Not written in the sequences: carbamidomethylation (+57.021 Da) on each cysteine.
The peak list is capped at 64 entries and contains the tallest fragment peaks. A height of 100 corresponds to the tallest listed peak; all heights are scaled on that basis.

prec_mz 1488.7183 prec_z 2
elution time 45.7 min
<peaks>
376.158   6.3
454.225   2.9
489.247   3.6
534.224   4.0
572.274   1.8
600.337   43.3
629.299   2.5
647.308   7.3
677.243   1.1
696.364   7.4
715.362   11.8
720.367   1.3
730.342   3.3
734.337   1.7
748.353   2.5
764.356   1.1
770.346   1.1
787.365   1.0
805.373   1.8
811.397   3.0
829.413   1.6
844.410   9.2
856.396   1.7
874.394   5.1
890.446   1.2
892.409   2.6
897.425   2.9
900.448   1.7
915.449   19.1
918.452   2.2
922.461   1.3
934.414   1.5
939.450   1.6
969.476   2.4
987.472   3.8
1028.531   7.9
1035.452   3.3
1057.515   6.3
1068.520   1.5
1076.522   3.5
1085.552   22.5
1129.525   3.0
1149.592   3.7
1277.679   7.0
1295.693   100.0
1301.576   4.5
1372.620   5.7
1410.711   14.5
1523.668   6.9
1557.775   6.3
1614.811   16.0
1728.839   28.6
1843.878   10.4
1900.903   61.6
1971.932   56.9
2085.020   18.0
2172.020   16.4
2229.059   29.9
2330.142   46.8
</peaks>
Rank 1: ASPDYLTGSLAGDNGFDPLGLAEDPENLK
Confidence in the match: confident, 99%
Mods: none
Molecular formula: C130H198N32O48
Calculated mass: 2975.4036 Da
Precursor mass error: +6.2 ppm
Explained intensity: 88%
Bonds covered: 19 of 28
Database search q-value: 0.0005
Species: Arabidopsis thaliana
Termini: one end was not made by the enzyme
Residues whose order the peaks leave open: A1-Y5, P18-L19, P25-K29
Matched peaks:
600.34 y5
715.36 y6
844.41 y7
915.45 y8
1028.53 y9
1085.55 y10
1295.69 y12
1410.71 y13
1557.78 y14
1614.81 y15
1728.84 y16
1843.88 y17
1900.90 y18
1971.93 y19
2085.02 y20
2172.02 y21
2229.06 y22
2330.14 y23
534.22 b5
647.31 b6
748.35 b7
805.37 b8
892.41 b9
1076.52 b11
897.43 y8-18
1068.52 y10-17
1277.68 y12-18
629.30 b6-18
730.34 b7-18
787.37 b8-18
874.39 b9-18
987.47 b10-18

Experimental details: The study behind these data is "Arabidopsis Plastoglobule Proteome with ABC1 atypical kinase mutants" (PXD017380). The sample was obtained from Arabidopsis thaliana. The sample: strain: Col-0; time: 2.5 weeks growth; medium: soil, 16 hour photoperiod. Proteolysis: trypsin. Note that the instrument was Q Exactive.